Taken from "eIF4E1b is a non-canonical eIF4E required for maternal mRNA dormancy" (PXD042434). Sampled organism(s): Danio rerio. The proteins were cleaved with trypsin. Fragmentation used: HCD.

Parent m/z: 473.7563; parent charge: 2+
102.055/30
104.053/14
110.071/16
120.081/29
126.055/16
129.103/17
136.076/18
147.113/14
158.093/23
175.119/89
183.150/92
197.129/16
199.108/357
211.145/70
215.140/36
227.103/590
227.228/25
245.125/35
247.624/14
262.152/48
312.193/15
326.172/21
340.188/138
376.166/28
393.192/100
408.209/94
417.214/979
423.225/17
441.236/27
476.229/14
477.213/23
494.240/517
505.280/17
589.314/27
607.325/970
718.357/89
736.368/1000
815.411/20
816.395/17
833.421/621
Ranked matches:
1) IPEITMSR | confident
Elemental formula: C40H71N11O13S
Monoisotopic mass: 945.4954 Da
Precursor mass error: +2.8 ppm
Matched intensity: 97%
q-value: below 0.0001
Taxon: Danio rerio
Precursor neutral mass: 945.498 Da
Order not fixed by the main ion series: none
Ions assigned: imm(E) (102.06), imm(M) (104.05), y_1-NH3+ (158.09), y_1+ (175.12), a_2+ (183.15), internal IT-H2O (197.13), internal PE-CO (199.11), b_2+ (211.15), internal IT (215.14), internal PE (227.10), y_2-NH3+ (245.13), y_4++ (247.62), y_2+ (262.15), a_3+ (312.19), b_3+ (340.19), y_3-NH3+ (376.17), y_3+ (393.19), y_7-H2O++ (408.21), y_7++ (417.21), internal PEIT (441.24), y_4-H2O+ (476.23), y_4-NH3+ (477.21), y_4+ (494.24), y_5-H2O+ (589.31), y_5+ (607.33), y_6-H2O+ (718.36), y_6+ (736.37), y_7-H2O+ (815.41), y_7-NH3+ (816.40), y_7+ (833.42)